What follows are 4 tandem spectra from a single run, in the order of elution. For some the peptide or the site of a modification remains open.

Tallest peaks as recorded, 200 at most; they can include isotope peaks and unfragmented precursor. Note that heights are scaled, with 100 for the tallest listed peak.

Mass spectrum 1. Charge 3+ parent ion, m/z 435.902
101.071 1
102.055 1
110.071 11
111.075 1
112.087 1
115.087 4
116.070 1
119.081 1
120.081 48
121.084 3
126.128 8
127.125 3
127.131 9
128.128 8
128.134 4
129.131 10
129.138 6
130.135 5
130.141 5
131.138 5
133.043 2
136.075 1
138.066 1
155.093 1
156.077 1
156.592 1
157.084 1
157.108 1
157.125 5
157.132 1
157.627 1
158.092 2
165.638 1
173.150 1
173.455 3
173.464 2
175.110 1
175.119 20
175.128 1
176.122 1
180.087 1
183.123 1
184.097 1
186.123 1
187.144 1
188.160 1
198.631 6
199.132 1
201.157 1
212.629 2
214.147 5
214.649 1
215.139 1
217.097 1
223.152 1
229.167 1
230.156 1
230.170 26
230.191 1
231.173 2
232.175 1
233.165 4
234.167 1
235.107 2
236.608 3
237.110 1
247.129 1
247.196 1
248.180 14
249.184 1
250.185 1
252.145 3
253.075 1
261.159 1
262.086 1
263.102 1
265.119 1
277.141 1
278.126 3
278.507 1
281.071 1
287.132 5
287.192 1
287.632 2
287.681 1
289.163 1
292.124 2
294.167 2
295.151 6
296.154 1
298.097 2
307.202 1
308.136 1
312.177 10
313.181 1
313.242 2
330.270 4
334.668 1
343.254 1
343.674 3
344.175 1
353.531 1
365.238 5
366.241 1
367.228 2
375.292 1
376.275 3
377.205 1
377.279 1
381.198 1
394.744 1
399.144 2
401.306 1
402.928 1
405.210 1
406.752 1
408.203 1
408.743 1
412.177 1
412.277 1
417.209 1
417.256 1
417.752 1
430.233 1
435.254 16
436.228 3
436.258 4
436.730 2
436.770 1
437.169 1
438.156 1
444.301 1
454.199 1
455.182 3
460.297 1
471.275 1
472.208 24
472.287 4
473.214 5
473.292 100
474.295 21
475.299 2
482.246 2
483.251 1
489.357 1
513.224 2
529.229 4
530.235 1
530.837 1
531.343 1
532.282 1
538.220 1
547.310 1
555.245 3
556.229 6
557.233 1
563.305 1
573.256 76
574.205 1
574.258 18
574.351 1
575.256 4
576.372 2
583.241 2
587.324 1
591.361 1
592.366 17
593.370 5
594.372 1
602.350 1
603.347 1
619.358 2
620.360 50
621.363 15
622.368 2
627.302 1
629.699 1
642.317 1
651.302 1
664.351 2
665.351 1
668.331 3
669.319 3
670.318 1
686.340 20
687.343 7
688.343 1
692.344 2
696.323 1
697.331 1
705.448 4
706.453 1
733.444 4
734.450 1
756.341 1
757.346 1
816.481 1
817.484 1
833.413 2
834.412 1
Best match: K(tmt)DFLTC(cam)HR (confidence 90%)
Assigned peaks:
- 175.119: y1+
- 312.177: y2+
- 156.592: y2++
- 472.208: y3+
- 236.608: y3++
- 573.256: y4+
- 287.132: y4++
- 686.340: y5+
- 343.674: y5++
- 833.413: y6+
- 417.209: y6++
- 473.292: b2+
- 620.360: b3+
- 733.444: b4+
- 367.228: b4++
- 417.752: b5++
- 157.108: y1-H2O+
- 158.092: y1-NH3+
- 294.167: y2-H2O+
- 295.151: y2-NH3+
- 454.199: y3-H2O+
- 455.182: y3-NH3+
- 555.245: y4-H2O+
- 556.229: y4-NH3+
- 278.126: y4-H2O++
- 668.331: y5-H2O+
- 669.319: y5-NH3+
- 334.668: y5-H2O++
- 408.203: y6-H2O++
- 602.350: b3-H2O+
- 816.481: b5-H2O+
- 408.743: b5-H2O++
- 330.270: a1+
- 592.366: a3+
- 705.448: a4+
- 187.144: int LT-CO
- 215.139: int LT
- 233.165: int FL-CO
- 235.107: int DF-CO
- 261.159: int FL
- 262.086: int TC(cam)
- 263.102: int DF
- 298.097: int C(cam)H
- 399.144: int TC(cam)H
- 110.071: imm H
- 112.087: imm R-NH3
- 120.081: imm F
- 133.043: imm C(cam)
- 230.170: intact tag
- 126.128: tag reporter
- 127.125: tag reporter
- 127.131: tag reporter
- 128.128: tag reporter
- 128.134: tag reporter
- 129.131: tag reporter
- 129.138: tag reporter
- 130.135: tag reporter
- 130.141: tag reporter
- 131.138: tag reporter
- 111.075: imm H isotope
- 121.084: imm F isotope
- 176.122: y1+ isotope
- 231.173: intact tag isotope
- 232.175: intact tag 2nd isotope
- 234.167: int FL-CO isotope
- 237.110: y3++ isotope
- 287.632: y4++ isotope
- 296.154: y2-NH3+ isotope
- 313.181: y2+ isotope
- 344.175: y5++ isotope
- 473.214: y3+ isotope
- 474.295: b2+ isotope
- 475.299: b2+ 2nd isotope
- 557.233: y4-NH3+ isotope
- 574.258: y4+ isotope
- 593.370: a3+ isotope
- 594.372: a3+ 2nd isotope
- 621.363: b3+ isotope
- 622.368: b3+ 2nd isotope
- 670.318: y5-NH3+ isotope
- 687.343: y5+ isotope
- 688.343: y5+ 2nd isotope
- 706.453: a4+ isotope
- 734.450: b4+ isotope
- 817.484: b5-H2O+ isotope
- 834.412: y6+ isotope

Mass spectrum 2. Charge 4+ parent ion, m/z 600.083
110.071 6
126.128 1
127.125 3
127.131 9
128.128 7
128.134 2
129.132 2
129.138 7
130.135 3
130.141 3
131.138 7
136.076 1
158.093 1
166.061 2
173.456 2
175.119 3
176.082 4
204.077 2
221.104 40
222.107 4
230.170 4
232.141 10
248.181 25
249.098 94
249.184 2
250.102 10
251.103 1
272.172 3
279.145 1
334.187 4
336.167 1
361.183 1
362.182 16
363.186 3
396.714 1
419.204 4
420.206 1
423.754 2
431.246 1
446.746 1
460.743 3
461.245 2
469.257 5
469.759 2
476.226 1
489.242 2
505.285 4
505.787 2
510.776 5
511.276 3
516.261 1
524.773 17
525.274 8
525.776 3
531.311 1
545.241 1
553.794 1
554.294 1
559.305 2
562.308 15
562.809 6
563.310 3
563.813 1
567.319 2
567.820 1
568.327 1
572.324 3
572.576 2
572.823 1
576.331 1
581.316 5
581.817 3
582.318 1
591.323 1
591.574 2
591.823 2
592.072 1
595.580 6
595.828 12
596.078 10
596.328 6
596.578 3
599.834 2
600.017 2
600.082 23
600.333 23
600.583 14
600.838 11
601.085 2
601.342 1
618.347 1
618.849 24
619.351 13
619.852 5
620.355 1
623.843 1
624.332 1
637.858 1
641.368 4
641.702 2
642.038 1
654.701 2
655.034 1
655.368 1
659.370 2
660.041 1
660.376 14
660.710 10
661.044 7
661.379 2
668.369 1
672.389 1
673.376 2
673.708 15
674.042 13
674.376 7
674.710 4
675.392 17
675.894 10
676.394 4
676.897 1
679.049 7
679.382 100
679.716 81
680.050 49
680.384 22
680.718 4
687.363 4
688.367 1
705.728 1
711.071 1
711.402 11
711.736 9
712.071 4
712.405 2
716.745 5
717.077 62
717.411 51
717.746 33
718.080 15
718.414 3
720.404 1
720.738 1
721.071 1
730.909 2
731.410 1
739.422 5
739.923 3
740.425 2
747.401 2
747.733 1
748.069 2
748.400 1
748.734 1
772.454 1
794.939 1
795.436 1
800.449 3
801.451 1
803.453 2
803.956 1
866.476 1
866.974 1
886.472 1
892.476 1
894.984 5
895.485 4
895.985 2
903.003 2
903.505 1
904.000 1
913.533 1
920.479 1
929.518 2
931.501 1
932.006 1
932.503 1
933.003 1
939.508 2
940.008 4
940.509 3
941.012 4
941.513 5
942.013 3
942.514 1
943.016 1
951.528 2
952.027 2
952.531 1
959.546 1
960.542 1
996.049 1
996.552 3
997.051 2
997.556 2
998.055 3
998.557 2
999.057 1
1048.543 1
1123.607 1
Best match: (tmt)-Q(-nh3)HLGGSQQLLNYK(tmt)QEGR (confidence 55%); (tmt)-QHLGGSQ(-nh3)QLLNYK(tmt)QEGR (confidence 10%); (tmt)-QHLGGSQQ(-nh3)LLNYK(tmt)QEGR (confidence 5%)
Positional isomers that this scan does not fully resolve.
Assigned peaks for the first candidate:
- 175.119: y1+
- 232.141: y2+
- 361.183: y3+
- 489.242: y4+
- 423.754: y5++
- 505.285: y6++
- 1123.607: y7+
- 562.308: y7++
- 618.849: y8++
- 675.392: y9++
- 739.422: y10++
- 803.453: y11++
- 396.714: b6++
- 920.479: b7+
- 460.743: b7++
- 1048.543: b8+
- 524.773: b8++
- 581.316: b9++
- 637.858: b10++
- 158.093: y1-NH3+
- 553.794: y7-NH3++
- 730.909: y10-NH3++
- 794.939: y11-NH3++
- 866.476: y13-H2O++
- 894.984: y14-H2O++
- 951.528: y15-H2O++
- 516.261: b8-NH3++
- 595.580: precursor-H2O++++
- 595.828: precursor-NH3++++
- 600.082: precursor++++
- 672.389: int K(tmt)QEG
- 110.071: imm H
- 136.076: imm Y
- 230.170: intact tag
- 126.128: tag reporter
- 127.125: tag reporter
- 127.131: tag reporter
- 128.128: tag reporter
- 128.134: tag reporter
- 129.132: tag reporter
- 129.138: tag reporter
- 130.135: tag reporter
- 130.141: tag reporter
- 131.138: tag reporter
- 461.245: b7++ isotope
- 505.787: y6++ isotope
- 525.274: b8++ isotope
- 525.776: b8++ 2nd isotope
- 554.294: y7-NH3++ isotope
- 562.809: y7++ isotope
- 563.310: y7++ 2nd isotope
- 563.813: y7++ 3rd isotope
- 581.817: b9++ isotope
- 582.318: b9++ 2nd isotope
- 596.078: precursor-NH3++++ isotope
- 596.328: precursor-NH3++++ 2nd isotope
- 596.578: precursor-NH3++++ 3rd isotope
- 600.333: precursor++++ isotope
- 600.583: precursor++++ 2nd isotope
- 600.838: precursor++++ 3rd isotope
- 619.351: y8++ isotope
- 619.852: y8++ 2nd isotope
- 620.355: y8++ 3rd isotope
- 675.894: y9++ isotope
- 676.394: y9++ 2nd isotope
- 676.897: y9++ 3rd isotope
- 731.410: y10-NH3++ isotope
- 739.923: y10++ isotope
- 740.425: y10++ 2nd isotope
- 795.436: y11-NH3++ isotope
- 803.956: y11++ isotope
- 866.974: y13-H2O++ isotope
- 895.485: y14-H2O++ isotope
- 895.985: y14-H2O++ 2nd isotope
- 952.027: y15-H2O++ isotope
- 952.531: y15-H2O++ 2nd isotope

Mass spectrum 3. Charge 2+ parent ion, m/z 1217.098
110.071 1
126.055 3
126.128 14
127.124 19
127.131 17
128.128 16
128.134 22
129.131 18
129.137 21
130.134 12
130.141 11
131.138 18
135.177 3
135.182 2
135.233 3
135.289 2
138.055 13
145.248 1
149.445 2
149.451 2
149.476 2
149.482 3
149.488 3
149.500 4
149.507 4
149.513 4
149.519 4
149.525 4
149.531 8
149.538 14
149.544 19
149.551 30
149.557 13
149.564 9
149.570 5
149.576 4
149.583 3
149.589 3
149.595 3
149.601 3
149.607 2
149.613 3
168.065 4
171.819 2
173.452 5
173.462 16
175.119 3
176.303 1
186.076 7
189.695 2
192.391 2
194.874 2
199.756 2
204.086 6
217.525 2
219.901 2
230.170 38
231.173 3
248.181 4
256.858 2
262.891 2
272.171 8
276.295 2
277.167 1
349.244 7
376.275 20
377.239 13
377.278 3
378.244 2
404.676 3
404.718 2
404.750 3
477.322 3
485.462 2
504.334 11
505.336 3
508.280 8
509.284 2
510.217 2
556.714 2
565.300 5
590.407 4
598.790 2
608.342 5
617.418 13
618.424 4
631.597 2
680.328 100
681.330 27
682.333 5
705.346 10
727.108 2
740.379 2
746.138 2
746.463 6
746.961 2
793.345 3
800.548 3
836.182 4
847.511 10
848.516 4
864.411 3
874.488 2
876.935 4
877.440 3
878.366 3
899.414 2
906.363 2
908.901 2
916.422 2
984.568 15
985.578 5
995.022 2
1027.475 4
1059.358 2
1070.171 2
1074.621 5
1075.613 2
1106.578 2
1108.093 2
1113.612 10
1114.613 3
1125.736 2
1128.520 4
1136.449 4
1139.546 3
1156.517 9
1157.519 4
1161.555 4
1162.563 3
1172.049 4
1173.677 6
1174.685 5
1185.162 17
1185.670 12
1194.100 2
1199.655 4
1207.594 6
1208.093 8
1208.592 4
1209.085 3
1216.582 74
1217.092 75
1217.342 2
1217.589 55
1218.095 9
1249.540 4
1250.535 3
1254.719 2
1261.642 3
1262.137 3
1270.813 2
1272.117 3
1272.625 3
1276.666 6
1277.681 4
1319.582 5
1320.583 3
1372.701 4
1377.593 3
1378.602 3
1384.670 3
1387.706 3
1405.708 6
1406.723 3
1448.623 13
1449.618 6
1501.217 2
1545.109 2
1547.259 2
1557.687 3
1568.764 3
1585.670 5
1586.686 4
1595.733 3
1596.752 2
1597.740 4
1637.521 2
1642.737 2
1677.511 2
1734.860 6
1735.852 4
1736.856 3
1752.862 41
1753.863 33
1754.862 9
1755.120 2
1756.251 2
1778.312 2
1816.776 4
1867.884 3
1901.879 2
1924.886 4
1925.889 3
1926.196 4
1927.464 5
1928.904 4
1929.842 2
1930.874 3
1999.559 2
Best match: (tmt)-FMGDPSYEYEHTELQK(tmt) via the M+1 peak (confidence 99%)
Assigned peaks:
- 376.275: y1+
- 504.334: y2+
- 617.418: y3+
- 746.463: y4+
- 847.511: y5+
- 984.568: y6+
- 1113.612: y7+
- 1276.666: y8+
- 1405.708: y9+
- 1752.862: y12+
- 876.935: y12++
- 1867.884: y13+
- 377.239: b1+
- 508.280: b2+
- 565.300: b3+
- 680.328: b4+
- 864.411: b6+
- 1027.475: b7+
- 1156.517: b8+
- 1319.582: b9+
- 1448.623: b10+
- 1585.670: b11+
- 793.345: b11++
- 1387.706: y9-H2O+
- 1734.860: y12-H2O+
- 349.244: a1+
- 1128.520: a8+
- 1557.687: a11+
- 1207.594: precursor-H2O++
- 110.071: imm H
- 230.170: intact tag
- 126.128: tag reporter
- 127.124: tag reporter
- 127.131: tag reporter
- 128.128: tag reporter
- 128.134: tag reporter
- 129.131: tag reporter
- 129.137: tag reporter
- 130.134: tag reporter
- 130.141: tag reporter
- 131.138: tag reporter
- 231.173: intact tag isotope
- 377.278: y1+ isotope
- 378.244: b1+ isotope
- 505.336: y2+ isotope
- 509.284: b2+ isotope
- 618.424: y3+ isotope
- 681.330: b4+ isotope
- 682.333: b4+ 2nd isotope
- 848.516: y5+ isotope
- 877.440: y12++ isotope
- 985.578: y6+ isotope
- 1114.613: y7+ isotope
- 1157.519: b8+ isotope
- 1208.093: precursor-H2O++ isotope
- 1208.592: precursor-H2O++ 2nd isotope
- 1209.085: precursor-H2O++ 3rd isotope
- 1320.583: b9+ isotope
- 1406.723: y9+ isotope
- 1449.618: b10+ isotope
- 1586.686: b11+ isotope
- 1735.852: y12-H2O+ isotope
- 1736.856: y12-H2O+ 2nd isotope
- 1753.863: y12+ isotope
- 1754.862: y12+ 2nd isotope

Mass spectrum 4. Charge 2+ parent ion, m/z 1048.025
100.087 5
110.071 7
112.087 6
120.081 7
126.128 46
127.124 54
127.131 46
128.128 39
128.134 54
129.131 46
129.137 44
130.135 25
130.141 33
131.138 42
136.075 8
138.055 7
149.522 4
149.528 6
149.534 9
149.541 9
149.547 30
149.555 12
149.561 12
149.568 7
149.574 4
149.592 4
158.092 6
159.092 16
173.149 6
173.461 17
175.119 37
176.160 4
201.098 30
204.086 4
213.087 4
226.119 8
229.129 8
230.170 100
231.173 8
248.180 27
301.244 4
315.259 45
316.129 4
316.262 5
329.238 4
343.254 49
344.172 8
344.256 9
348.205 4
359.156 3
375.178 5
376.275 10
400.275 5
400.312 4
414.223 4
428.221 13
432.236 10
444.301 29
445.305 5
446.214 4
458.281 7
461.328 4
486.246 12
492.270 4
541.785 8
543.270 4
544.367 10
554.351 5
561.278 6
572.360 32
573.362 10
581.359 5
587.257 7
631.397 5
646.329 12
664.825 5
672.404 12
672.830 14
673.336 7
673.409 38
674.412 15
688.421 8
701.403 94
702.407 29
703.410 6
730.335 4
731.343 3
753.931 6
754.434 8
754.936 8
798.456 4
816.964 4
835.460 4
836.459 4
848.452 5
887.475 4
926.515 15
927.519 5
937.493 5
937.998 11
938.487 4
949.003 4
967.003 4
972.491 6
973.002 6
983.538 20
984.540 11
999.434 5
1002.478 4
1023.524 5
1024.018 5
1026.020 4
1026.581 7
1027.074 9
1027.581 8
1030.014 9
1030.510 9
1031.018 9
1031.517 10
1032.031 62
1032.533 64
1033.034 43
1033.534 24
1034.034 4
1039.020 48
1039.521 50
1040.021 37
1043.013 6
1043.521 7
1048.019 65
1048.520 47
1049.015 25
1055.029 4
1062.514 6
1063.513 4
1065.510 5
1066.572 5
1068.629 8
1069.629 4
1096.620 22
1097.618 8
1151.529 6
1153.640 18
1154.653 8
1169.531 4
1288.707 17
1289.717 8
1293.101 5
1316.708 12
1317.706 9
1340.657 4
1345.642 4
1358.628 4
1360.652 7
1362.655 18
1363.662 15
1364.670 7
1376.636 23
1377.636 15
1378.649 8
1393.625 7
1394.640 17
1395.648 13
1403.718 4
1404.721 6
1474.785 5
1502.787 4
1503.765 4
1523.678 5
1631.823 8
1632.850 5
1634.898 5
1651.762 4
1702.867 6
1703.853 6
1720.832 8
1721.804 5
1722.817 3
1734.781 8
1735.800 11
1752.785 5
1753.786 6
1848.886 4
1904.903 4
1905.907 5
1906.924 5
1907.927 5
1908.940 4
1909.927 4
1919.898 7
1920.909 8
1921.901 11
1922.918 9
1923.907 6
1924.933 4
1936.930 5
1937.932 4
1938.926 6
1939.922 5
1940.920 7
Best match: (tmt)-ITQEPQGLGYW(diox)EAWR (confidence 85%)
Assigned peaks:
- 175.119: y1+
- 432.236: y3+
- 561.278: y4+
- 999.434: y7+
- 1169.531: y9+
- 1394.640: y11+
- 1523.678: y12+
- 1651.762: y13+
- 1752.785: y14+
- 343.254: b1+
- 444.301: b2+
- 572.360: b3+
- 701.403: b4+
- 798.456: b5+
- 926.515: b6+
- 983.538: b7+
- 1096.620: b8+
- 1153.640: b9+
- 1316.708: b10+
- 158.092: y1-NH3+
- 344.172: y2-NH3+
- 414.223: y3-H2O+
- 543.270: y4-H2O+
- 1151.529: y9-H2O+
- 1376.636: y11-H2O+
- 1734.781: y14-H2O+
- 554.351: b3-H2O+
- 315.259: a1+
- 544.367: a3+
- 673.409: a4+
- 1068.629: a8+
- 1288.707: a10+
- 1039.020: precursor-H2O++
- 1048.019: precursor++
- 226.119: int PQ
- 359.156: int TQE
- 112.087: imm R-NH3
- 136.075: imm Y
- 159.092: imm W
- 230.170: intact tag
- 126.128: tag reporter
- 127.124: tag reporter
- 127.131: tag reporter
- 128.128: tag reporter
- 128.134: tag reporter
- 129.131: tag reporter
- 129.137: tag reporter
- 130.135: tag reporter
- 130.141: tag reporter
- 131.138: tag reporter
- 231.173: intact tag isotope
- 316.262: a1+ isotope
- 344.256: b1+ isotope
- 445.305: b2+ isotope
- 573.362: b3+ isotope
- 674.412: a4+ isotope
- 702.407: b4+ isotope
- 703.410: b4+ 2nd isotope
- 927.519: b6+ isotope
- 984.540: b7+ isotope
- 1039.521: precursor-H2O++ isotope
- 1040.021: precursor-H2O++ 2nd isotope
- 1048.520: precursor++ isotope
- 1049.015: precursor++ 2nd isotope
- 1069.629: a8+ isotope
- 1097.618: b8+ isotope
- 1154.653: b9+ isotope
- 1289.717: a10+ isotope
- 1317.706: b10+ isotope
- 1377.636: y11-H2O+ isotope
- 1378.649: y11-H2O+ 2nd isotope
- 1395.648: y11+ isotope
- 1753.786: y14+ isotope

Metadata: The sample was obtained from Homo sapiens. The study asks why semen from a short ejaculatory abstinence gives better sperm quality and IVF outcomes. Normal men gave a semen sample after 3–7 days of abstinence and a second one after 1–3 hours, and sperm proteomes and protein lysine modifications were compared between the two abstinence periods. Sample conditions: material: sperm from semen; clinical group: normal. Cleaved with trypsin. The measurements used Orbitrap Fusion as the mass spectrometer and HCD for fragmentation.